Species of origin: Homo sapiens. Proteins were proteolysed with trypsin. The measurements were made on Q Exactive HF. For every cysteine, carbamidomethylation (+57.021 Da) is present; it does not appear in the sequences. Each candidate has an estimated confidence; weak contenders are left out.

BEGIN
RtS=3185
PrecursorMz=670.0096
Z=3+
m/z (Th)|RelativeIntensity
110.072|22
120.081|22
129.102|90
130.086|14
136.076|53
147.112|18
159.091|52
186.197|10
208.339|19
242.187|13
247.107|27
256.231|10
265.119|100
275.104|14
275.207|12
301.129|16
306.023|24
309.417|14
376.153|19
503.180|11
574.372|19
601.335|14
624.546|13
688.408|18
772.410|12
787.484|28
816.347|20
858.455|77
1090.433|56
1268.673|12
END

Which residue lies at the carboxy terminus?
K = lysine.

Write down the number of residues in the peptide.
The peptide is 17 residues long.

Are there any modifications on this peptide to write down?
Nope.

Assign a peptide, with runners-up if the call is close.
EYTAGREADDIVNWLKK, confident

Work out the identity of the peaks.
a2 265.119, y1-H2O 129.102, y15++ 858.455, b10-H2O 1090.433, imm(Y) 136.076, imm(W) 159.091, y6 787.484, y4 574.372, b3-H2O 376.153, y1 147.112, y5 688.408, internal-NW 301.129, y10++ 601.335, y1-NH3 130.086, b2-H2O 275.104, internal-LK 242.187, y13++ 772.410, y2 275.207